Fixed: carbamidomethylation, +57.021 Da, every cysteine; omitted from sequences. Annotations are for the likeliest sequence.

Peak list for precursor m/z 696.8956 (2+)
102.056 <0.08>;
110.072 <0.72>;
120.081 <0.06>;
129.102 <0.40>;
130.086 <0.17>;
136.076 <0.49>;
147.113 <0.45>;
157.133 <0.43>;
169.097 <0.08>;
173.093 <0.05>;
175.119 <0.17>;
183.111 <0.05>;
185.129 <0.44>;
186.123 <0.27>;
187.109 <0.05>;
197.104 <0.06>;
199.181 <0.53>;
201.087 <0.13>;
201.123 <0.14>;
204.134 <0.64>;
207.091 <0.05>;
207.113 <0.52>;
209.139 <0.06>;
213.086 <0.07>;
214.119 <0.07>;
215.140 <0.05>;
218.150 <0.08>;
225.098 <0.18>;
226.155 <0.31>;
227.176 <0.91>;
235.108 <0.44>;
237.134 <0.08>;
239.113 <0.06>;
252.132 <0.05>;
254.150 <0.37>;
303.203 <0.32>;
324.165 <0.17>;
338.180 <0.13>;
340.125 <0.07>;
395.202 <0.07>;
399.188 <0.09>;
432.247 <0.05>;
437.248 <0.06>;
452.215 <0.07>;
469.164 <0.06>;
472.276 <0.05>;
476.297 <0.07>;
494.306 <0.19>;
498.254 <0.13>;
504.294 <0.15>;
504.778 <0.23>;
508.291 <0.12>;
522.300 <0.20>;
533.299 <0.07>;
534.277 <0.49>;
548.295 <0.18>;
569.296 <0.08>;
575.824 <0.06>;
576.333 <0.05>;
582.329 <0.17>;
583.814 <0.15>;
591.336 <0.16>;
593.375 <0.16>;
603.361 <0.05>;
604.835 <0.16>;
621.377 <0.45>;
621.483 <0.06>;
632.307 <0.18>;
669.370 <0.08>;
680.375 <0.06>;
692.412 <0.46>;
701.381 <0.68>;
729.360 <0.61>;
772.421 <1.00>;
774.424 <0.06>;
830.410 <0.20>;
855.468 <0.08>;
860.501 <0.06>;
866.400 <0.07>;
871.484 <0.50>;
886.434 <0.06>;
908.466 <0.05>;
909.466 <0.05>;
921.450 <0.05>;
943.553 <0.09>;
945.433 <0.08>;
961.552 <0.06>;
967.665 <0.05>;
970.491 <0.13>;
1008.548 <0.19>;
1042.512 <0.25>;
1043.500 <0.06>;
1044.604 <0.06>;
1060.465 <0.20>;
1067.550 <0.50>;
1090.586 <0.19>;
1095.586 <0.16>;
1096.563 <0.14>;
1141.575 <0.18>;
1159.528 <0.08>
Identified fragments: 102.056 E immonium | 110.072 H immonium | 129.102 y(1)-H2O | 130.086 y(1)-NH3 | 147.113 y(1) | 157.133 a(2) | 169.097 AP internal | 173.093 AT internal | 183.111 LS-H2O internal | 185.129 b(2) | 186.123 y(2)-H2O | 187.109 y(2)-NH3 | 197.104 SH-CO internal | 199.181 IL-CO internal | 201.123 LS internal | 204.134 y(2) | 209.139 HV-CO internal | 225.098 SH internal | 227.176 IL internal | 237.134 HV internal | 303.203 y(3) | 324.165 SHV internal | 338.180 LSH internal | 395.202 SHVA internal | 399.188 PATE internal | 432.247 y(4) | 472.276 b(10)-H2O²⁺ | 494.306 a(5) | 498.254 PATEV internal | 504.294 b(5)-H2O | 504.778 y(10)²⁺ | 522.300 b(5) | 533.299 y(5) | 548.295 y(11)²⁺ | 593.375 a(6) | 603.361 b(6)-H2O | 604.835 y(12)²⁺ | 621.377 b(6) | 692.412 b(7) | 701.381 y(7) | 772.421 y(8) | 860.501 b(9) | 871.484 y(9) | 943.553 b(10)-H2O | 961.552 b(10) | 1008.548 y(10) | 1090.586 b(11) | 1095.586 y(11)
Sequence: AILSHVAPATEVGK (high)
Chemical formula: C62H105N17O19
Theoretical neutral mass: 1391.7773 Da
Backbone bonds with an ion: 11 of 13
Order not shown by the fragments: A1-I2, P8-A9

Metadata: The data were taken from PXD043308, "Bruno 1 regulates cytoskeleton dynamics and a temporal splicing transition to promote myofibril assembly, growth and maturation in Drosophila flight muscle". Derived from Drosophila melanogaster. Sample details: material: flight muscle. Digestion protease: trypsin. How were the spectra acquired? On Q Exactive HF, using HCD.